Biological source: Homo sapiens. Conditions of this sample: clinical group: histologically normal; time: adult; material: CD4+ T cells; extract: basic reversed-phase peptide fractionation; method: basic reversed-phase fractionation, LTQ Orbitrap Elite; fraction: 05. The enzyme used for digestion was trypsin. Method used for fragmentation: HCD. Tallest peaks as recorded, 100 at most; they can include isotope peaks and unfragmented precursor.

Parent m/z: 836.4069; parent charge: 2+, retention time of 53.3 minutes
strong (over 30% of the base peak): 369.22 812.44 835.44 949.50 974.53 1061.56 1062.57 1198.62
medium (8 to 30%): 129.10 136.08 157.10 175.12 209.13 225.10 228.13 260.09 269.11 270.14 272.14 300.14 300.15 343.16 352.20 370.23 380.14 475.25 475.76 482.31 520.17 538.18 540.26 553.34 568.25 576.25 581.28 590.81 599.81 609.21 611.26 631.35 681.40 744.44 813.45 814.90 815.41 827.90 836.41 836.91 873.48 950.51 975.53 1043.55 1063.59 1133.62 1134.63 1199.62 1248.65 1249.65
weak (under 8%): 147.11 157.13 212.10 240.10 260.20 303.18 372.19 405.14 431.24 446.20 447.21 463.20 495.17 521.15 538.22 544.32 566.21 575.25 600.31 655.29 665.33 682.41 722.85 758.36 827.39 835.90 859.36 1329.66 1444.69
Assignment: (+43.01)-LADMHSTEISLQQR
Probability correct: 99%
Mods: carbamylation on the N-terminus; Monoisotopic mass: 1670.8046 Da; Matched intensity: 45%; Source protein: Nuclear pore complex protein Nup155 (NUP155, O75694); Protein positions: 1101-1114; Species: Homo sapiens; Order not fixed by the main ion series: none
Ions assigned: y1+ (175.12), y2+ (303.18), y3+ (431.24), y4+ (544.32), y5+ (631.35), y6+ (744.44), y7+ (873.48), y8+ (974.53), y9+ (1061.56), y10+ (1198.62), y10++ (599.81), y11+ (1329.66), y11++ (665.33), y12+ (1444.69), y12++ (722.85), y13++ (758.36), b1+ (157.10), b2+ (228.13), b3+ (343.16), b5+ (611.26), y9-H2O+ (1043.55), y10-H2O++ (590.81), a1+ (129.10), precursor-NH3++ (827.90), precursor++ (836.41), internal-HS (225.10), internal-MH (269.11), y10++ 13C (600.31), precursor++ 13C (836.91), y8+ 13C (975.53), y9+ 13C (1062.57), y10+ 13C (1199.62)